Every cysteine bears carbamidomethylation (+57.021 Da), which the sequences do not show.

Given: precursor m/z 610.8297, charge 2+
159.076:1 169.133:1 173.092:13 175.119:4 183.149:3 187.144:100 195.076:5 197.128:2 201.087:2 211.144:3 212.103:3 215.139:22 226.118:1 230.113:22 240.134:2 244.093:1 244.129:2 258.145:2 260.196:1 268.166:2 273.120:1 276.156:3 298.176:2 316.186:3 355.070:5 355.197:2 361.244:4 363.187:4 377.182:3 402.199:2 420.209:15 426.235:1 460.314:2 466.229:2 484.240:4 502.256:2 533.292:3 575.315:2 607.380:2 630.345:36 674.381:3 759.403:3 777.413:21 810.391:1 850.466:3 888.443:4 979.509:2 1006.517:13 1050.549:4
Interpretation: TITQFPIGSEK
Probability correct: 0.99
Formula: C55H89N13O18
Cleavages seen: 8 of 10
Organism: Mus musculus
Neutral mass: 1219.645 Da
Residues the ladder does not order: T1-I2, E10-K11
Peak identities:
ion	m/z
y2+	276.156
y3+	363.187
y4+	420.209
y5+	533.292
y6+	630.345
y7+	777.413
y9+	1006.517
b2+	215.139
b3+	316.186
y2-H2O+	258.145
y4-H2O+	402.199
y7-H2O+	759.403
y8-NH3+	888.443
b2-H2O+	197.128
b3-H2O+	298.176
b4-H2O+	426.235
a2+	187.144
internal PI-CO	183.149
internal PI	211.144
internal TQ-H2O	212.103
internal TQ	230.113
internal PIG	268.166
internal PIGS	355.197
internal TQF	377.182
internal PIGSE	484.240

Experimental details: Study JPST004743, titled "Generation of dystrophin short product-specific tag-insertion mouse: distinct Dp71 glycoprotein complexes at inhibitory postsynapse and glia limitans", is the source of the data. Taxonomy: Mus musculus. Anti-HA immunoprecipitation of Dp71 complexes from adult mouse brain tissue; LC-MS/MS on a Q Exactive. Digestion protease: trypsin. Recorded with HCD fragmentation (instrument: Q Exactive).